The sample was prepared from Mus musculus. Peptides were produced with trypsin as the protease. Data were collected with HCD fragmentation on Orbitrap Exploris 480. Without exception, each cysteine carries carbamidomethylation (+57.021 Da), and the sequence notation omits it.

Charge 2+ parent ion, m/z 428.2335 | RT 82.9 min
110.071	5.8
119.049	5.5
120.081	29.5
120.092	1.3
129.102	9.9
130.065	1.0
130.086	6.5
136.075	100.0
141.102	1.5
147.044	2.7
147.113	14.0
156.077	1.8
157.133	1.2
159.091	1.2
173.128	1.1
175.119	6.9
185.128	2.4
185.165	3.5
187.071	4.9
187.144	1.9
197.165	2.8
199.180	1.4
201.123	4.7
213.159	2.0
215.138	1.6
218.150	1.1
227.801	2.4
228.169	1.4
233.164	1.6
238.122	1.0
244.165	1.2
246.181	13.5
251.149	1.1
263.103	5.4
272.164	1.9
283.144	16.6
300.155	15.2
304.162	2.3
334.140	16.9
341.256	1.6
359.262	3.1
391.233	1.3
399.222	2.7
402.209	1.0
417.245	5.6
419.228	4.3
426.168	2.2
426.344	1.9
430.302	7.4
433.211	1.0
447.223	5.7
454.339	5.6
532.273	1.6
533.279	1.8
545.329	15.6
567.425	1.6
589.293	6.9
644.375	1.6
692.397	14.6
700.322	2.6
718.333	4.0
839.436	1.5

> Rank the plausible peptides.
YFDALVK, probability 99%

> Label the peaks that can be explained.
m/z 120.081: imm F
m/z 129.102: y1-H2O
m/z 130.086: y1-NH3
m/z 136.075: imm Y
m/z 147.113: y1
m/z 157.133: int(AL-CO)
m/z 185.128: int(AL)
m/z 185.165: int(LV-CO)
m/z 187.071: int(DA)
m/z 213.159: int(LV)
m/z 228.169: y2-H2O
m/z 246.181: y2
m/z 263.103: int(FD)
m/z 283.144: a2
m/z 300.155: int(DAL)
m/z 334.140: int(FDA)
m/z 359.262: y3
m/z 399.222: int(DALV)
m/z 419.228: precursor-H2O++
m/z 426.168: b3
m/z 430.302: y4
m/z 447.223: int(FDAL)
m/z 545.329: y5
m/z 692.397: y6
Looks chimeric with: KLVIIEGDLER (3+, m/z 428.92): y1 175.119, y2 304.162, b3 341.256, y3 417.245, b4 454.339, y4 532.273, b5 567.425, y5 589.293, y6 718.333